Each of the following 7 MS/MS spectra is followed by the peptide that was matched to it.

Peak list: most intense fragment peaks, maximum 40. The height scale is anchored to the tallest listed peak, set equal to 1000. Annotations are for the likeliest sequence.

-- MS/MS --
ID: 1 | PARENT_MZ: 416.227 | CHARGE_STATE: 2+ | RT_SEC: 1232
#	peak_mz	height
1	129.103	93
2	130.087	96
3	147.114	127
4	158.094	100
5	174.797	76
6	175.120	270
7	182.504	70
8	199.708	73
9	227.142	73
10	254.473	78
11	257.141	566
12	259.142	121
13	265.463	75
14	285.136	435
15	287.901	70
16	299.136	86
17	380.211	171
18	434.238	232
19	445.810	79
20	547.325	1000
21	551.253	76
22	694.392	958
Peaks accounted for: y1 at 175.120, y4 at 434.238, y5 at 547.325, y6 at 694.392, b2 at 285.136, y1-NH3 at 158.094, y2-NH3 at 259.142, b3-H2O at 380.211, a2 at 257.141
What it could be:
* HFLGTTR (almost certain, 99%)

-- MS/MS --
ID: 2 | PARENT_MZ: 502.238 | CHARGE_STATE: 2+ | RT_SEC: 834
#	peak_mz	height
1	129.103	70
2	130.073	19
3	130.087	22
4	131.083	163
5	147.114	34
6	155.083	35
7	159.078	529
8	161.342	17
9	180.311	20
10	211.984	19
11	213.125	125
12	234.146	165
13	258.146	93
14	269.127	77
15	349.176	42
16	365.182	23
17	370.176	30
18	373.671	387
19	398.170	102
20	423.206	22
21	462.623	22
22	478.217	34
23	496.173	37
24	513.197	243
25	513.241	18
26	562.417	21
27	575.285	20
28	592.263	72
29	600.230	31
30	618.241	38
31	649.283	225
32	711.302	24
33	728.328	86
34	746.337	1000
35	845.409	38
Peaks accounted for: y1 at 147.114, y2 at 234.146, y3 at 349.176, y4 at 478.217, y5 at 592.263, y6 at 649.283, y7 at 746.337, y7++ at 373.671, y8 at 845.409, y8++ at 423.206, b2 at 159.078, b3 at 258.146, y1-H2O at 129.103, y1-NH3 at 130.087, y7-H2O at 728.328, a2 at 131.083, internal-PG at 155.083, internal-PGN at 269.127, internal-PGNE at 398.170, internal-PGNED at 513.197, internal-PGNEDS at 600.230
What it could be:
* SAVPGNEDSK (almost certain, 99%)

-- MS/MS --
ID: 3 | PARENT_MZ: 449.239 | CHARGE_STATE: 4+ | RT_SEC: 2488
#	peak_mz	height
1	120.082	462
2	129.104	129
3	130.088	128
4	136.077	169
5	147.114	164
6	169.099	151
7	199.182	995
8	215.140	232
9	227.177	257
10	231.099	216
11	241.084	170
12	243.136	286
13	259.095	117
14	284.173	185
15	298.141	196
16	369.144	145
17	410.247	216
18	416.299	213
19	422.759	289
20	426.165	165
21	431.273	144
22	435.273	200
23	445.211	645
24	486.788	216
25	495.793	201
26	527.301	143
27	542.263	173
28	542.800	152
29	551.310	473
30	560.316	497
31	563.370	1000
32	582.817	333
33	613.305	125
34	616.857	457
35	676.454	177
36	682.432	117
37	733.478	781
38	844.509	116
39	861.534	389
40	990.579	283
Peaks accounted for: y1 at 147.114, y2 at 284.173, y6 at 682.432, y7++ at 410.247, y9++ at 527.301, b4 at 445.211, b5 at 542.263, b6 at 613.305, y1-H2O at 129.104, y1-NH3 at 130.088, y10-NH3++ at 582.817, internal-PAE at 298.141, F immonium at 120.082, Y immonium at 136.077
What it could be:
* FPAEPAQYAHALTLHK (almost certain, 99%)

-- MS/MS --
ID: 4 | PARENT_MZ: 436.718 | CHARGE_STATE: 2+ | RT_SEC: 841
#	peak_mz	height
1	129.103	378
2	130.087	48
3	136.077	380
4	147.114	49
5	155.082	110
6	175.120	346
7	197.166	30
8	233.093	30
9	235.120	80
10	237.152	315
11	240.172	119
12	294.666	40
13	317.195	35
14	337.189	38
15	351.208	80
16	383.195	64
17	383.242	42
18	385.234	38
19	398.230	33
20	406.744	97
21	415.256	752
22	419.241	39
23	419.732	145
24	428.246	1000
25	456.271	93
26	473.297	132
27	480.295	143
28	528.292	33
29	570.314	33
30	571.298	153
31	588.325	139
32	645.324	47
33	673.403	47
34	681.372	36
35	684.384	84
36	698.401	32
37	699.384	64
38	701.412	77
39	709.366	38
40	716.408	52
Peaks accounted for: y1 at 147.114, y3 at 383.242, y4 at 480.295, y6 at 709.366, y1-H2O at 129.103, y1-NH3 at 130.087, Y immonium at 136.077
What it could be:
* YNDPHVK (highly likely, 90%)

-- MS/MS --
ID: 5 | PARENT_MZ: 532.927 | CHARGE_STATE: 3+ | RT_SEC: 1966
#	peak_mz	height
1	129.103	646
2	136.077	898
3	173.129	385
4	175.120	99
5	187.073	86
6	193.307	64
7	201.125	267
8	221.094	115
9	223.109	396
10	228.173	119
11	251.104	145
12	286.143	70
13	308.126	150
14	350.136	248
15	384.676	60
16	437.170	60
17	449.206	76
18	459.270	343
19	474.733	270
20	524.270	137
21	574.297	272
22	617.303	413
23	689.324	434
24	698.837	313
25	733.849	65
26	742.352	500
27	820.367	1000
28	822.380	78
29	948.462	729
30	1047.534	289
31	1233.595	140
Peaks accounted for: y1 at 175.120, y4 at 459.270, y5 at 574.297, y6 at 689.324, y7 at 820.367, y8 at 948.462, y8++ at 474.733, y9 at 1047.534, y9++ at 524.270, y11 at 1233.595, y11++ at 617.303, y12++ at 698.837, y13++ at 742.352, b2 at 201.125, a2 at 173.129, internal-GE at 187.073, internal-YG at 221.094, internal-SY-CO at 223.109, internal-VK at 228.173, internal-SY at 251.104, internal-GEV at 286.143, internal-SYG at 308.126, internal-YGE at 350.136, internal-SYGE at 437.170, internal-YGEV at 449.206, Y immonium at 136.077
What it could be:
* LSYGEVKMDDGQVR (almost certain, 99%)

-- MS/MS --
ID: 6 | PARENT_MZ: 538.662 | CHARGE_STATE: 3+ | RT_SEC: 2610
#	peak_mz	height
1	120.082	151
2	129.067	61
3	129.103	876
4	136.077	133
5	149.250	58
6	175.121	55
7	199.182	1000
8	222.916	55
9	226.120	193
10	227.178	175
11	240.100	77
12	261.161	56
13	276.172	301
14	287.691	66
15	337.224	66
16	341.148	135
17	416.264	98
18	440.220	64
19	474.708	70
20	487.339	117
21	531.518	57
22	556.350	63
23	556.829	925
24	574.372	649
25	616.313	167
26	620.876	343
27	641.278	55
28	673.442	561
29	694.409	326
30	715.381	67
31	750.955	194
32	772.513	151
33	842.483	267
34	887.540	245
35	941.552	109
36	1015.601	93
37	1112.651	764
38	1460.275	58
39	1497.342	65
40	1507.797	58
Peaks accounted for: y4 at 487.339, y5 at 574.372, y5++ at 287.691, y6 at 673.442, y6++ at 337.224, y7 at 772.513, y8 at 887.540, y9 at 1015.601, y10 at 1112.651, y10++ at 556.829, y12++ at 694.409, y13++ at 750.955, b2 at 227.178, b7 at 842.483, b8 at 941.552, b11++ at 620.876, y1-H2O at 129.103, a2 at 199.182, internal-PQ at 226.120, internal-IF at 261.161, internal-FK at 276.172, internal-PQD at 341.148, internal-PQDV at 440.220, F immonium at 120.082
What it could be:
* LIFKPQDVVSIRAK (almost certain, 99%)

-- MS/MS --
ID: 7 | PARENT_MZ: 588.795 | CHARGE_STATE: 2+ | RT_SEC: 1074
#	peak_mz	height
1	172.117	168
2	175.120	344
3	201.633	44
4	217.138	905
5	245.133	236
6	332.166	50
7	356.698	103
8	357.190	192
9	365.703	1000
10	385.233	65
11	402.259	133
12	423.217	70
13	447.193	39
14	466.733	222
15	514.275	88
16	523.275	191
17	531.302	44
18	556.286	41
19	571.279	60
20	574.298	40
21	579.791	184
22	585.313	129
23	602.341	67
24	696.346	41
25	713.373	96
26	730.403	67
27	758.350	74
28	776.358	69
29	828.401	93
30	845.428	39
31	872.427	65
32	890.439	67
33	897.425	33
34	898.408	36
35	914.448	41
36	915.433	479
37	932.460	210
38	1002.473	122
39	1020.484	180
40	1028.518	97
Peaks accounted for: y1 at 175.120, y3 at 402.259, y4 at 531.302, y5 at 602.341, y6 at 730.403, y6++ at 365.703, y7 at 845.428, y7++ at 423.217, y8 at 932.460, y8++ at 466.733, y9++ at 523.275, b2 at 245.133, b3 at 332.166, b4 at 447.193, b9 at 1002.473, y3-NH3 at 385.233, y4-NH3 at 514.275, y5-NH3 at 585.313, y6-NH3 at 713.373, y6-H2O++ at 356.698, y6-NH3++ at 357.190, y7-NH3 at 828.401, y8-H2O at 914.448, y8-NH3 at 915.433, y9-NH3 at 1028.518, a2 at 217.138, p-H2O++ at 579.791
What it could be:
* MLSDQAEARR (almost certain, 99%)

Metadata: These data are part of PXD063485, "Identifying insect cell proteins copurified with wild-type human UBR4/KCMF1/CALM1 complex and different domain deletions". This one is from Trichoplusia ni. Conditions of this sample: strain: High Five cells; material: purified recombinant human UBR4/KCMF1/CALM1 complex with copurified insect proteins; extract: HisTrap affinity and size-exclusion purification. Protease used: trypsin. Note that the data were acquired on Orbitrap Exploris 480 with HCD fragmentation.